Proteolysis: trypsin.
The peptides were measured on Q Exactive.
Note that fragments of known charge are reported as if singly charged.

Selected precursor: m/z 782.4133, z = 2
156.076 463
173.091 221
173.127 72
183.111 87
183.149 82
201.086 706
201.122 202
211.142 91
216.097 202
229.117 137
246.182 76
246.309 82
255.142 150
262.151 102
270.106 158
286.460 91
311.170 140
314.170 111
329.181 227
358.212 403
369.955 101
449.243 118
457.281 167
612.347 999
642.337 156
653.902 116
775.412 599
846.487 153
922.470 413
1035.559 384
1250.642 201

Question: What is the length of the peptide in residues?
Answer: Number of residues: 13.

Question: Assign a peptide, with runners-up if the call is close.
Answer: AELSQLFYPLFVH - secure, 99%

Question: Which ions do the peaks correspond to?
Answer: 156.076 (y(1)) | 173.091 (a(2)) | 173.127 (internal LS-28) | 183.111 (internal LS-18) | 183.149 (internal PL-28) | 201.086 (b(2)) | 201.122 (internal LS) | 211.142 (internal PL) | 216.097 (internal SQ) | 255.142 (y(2)) | 311.170 (internal LSQ-18) | 314.170 (b(3)) | 329.181 (internal LSQ) | 358.212 (internal PLF) | 457.281 (internal PLFV) | 612.347 (y(5)) | 642.337 (b(6)) | 775.412 (y(6)) | 922.470 (y(7)) | 1035.559 (y(8)) | 1250.642 (y(10))